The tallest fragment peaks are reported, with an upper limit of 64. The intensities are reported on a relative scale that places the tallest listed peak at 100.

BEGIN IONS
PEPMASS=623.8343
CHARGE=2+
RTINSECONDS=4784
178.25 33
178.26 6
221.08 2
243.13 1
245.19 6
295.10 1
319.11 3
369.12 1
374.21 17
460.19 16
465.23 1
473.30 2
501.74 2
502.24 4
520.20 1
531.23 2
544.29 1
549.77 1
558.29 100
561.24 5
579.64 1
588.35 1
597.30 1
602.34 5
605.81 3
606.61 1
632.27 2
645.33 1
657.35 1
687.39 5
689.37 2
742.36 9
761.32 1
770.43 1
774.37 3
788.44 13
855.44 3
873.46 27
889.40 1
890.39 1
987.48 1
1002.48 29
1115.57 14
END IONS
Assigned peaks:
ion	m/z
y2	245.19
y4	473.30
y5	602.34
y6	689.37
y8	873.46
b3	374.21
b6	645.33
b7	774.37
b8	889.40
b9	1002.48
b10	1115.57
y8-H2O	855.44
Best candidate: LLM(ox)PSSEDLLL [0.99]
Elemental formula: C55H95N11O19S | Calculated mass: 1245.6526 Da | Precursor mass error: +1.1 ppm | Cleavages seen: 7 of 10 | Protein: E3 ubiquitin-protein ligase listerin (LTN1, O94822) | Residues: 838-848 | Organism: Homo sapiens

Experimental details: The sample originates from Homo sapiens. The sample: strain: JY cell line. No enzymatic digestion preceded the measurement of these peptides. The spectra were recorded with CID fragmentation.